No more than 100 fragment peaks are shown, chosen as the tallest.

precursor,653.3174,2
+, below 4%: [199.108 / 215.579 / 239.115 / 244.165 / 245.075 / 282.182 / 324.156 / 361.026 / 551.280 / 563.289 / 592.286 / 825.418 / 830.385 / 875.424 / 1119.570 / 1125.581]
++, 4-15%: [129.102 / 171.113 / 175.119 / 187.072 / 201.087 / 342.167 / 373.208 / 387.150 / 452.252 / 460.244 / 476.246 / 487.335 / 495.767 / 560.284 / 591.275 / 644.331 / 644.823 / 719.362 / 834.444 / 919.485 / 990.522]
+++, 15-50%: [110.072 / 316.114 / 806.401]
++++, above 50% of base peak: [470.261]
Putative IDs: {"ADEALSKDTAER": 0.99}
Mods: none; Formula: C52H88N16O23; Error: -0.4 ppm; Share of listed intensity explained: 38%; Bond coverage: 8 of 11; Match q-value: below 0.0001; Protein: DNA mismatch repair protein Msh6 (Msh6, P54276); Neutral mass: 1304.620 Da
Fragment assignments:
175.12 y1
476.25 y4
591.28 y5
719.36 y6
806.40 y7
919.49 y8
460.24 y8++
990.52 y9
495.77 y9++
1119.57 y10
560.28 y10++
187.07 b2
316.11 b3
387.15 b4
830.39 b8
551.28 y10-H2O++

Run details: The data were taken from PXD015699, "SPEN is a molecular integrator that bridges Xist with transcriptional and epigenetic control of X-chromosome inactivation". organism=Mus musculus. The study asks how the Xist-binding protein SPEN mediates gene silencing during X-chromosome loss of activity in mouse embryos and embryonic stem cells. Proteomics after GFP-trap pull-down from nuclear extracts was used to identify protein partners of SPEN's SPOC domain. Nuclear extracts from 50 million cells, sonication and Benzonase digestion, overnight GFP-trap magnetic agarose immunoprecipitation, five washes. Sample conditions: material: nuclear extract; extract: GFP-trap immunoprecipitate. Peptides were generated by digestion with trypsin. Instrument and fragmentation method: Q Exactive HF-X, HCD.